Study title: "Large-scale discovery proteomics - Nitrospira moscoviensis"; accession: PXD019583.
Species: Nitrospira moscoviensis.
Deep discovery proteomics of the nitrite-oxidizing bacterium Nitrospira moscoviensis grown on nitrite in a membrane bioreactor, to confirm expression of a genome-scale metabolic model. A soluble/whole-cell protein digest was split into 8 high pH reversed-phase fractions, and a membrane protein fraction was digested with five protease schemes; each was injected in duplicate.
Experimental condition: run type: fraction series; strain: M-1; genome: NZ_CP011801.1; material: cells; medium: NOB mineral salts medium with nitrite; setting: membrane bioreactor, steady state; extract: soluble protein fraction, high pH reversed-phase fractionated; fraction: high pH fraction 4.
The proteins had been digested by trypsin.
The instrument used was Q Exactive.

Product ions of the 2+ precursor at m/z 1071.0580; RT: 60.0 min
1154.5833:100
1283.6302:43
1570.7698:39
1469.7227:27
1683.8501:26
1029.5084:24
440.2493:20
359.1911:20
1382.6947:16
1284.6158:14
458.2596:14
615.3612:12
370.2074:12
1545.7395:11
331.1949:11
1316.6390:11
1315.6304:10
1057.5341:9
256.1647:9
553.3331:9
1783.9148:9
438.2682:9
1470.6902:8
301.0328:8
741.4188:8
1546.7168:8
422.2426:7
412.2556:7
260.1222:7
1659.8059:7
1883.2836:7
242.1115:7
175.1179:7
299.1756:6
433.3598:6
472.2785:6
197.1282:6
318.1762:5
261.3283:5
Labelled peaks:
y1: 175.1179
y6: 615.3612
y11: 1057.5341
y12: 1154.5833
y13: 1283.6302
y14: 1382.6947
y15: 1469.7227
y16: 1570.7698
y17: 1683.8501
b3: 260.1222
b4: 359.1911
b5: 458.2596
b3-H2O: 242.1115
b5-H2O: 440.2493
b6-H2O: 553.3331
b8-H2O: 741.4188
a4: 331.1949
internal-GVV: 256.1647
internal-AGLQ: 370.2074
Interpretation: TTGVVITSVEPGGQAEAAGLQR
Conf.: 99%
PTMs: none | Calculated monoisotopic mass: 2140.1124 Da | Bonds covered: 11 of 21 | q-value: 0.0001 | Protein: Putative periplasmic serine endoprotease DegP-like (htrA, A0A0K2GGK4) | Location: 434-455 | Measured neutral mass: 2140.101 Da | Stretches of unproven order: T1-G3, G12-E16, A17-Q21